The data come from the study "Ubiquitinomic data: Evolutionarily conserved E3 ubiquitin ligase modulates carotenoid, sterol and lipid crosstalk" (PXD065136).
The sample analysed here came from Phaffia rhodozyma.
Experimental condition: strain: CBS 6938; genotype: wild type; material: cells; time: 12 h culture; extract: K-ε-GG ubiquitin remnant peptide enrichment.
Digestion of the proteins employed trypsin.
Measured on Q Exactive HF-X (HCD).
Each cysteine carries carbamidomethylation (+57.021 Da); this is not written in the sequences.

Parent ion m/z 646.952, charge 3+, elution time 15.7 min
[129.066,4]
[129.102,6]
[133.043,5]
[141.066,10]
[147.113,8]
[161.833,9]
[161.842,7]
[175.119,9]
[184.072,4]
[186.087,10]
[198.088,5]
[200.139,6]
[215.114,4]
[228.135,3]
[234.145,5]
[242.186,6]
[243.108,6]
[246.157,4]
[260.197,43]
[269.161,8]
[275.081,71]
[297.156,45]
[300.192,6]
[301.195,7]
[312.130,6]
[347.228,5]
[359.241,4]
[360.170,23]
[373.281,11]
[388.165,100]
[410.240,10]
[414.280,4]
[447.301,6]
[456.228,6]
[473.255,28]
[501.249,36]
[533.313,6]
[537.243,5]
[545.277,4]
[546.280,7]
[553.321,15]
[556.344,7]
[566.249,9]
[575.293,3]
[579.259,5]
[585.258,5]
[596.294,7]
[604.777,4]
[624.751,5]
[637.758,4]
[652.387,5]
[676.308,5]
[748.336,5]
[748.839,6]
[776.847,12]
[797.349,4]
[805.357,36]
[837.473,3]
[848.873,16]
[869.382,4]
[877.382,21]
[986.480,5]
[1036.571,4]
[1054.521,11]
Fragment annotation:
ion	m/z
immonium C(cam)	133.043
y1	175.119
b3	186.087
a4	215.114
b4	243.108
y2	246.157
internal GCG	275.081
b5-H2O	312.130
y3	359.241
y5	553.321
y18 3+	585.258
y11 2+	596.294
y6	652.387
y12 2+	676.308
y14 2+	748.336
y14 2+ 13C	748.839
y15 2+	776.847
y16 2+	805.357
y8	837.473
y17 2+	848.873
y18 2+	877.382
y10	1054.521
Best match: GGAGSGGGSCHGCGQVGHLAR
Probability correct: 0.75
Runners-up: anything else [0.25]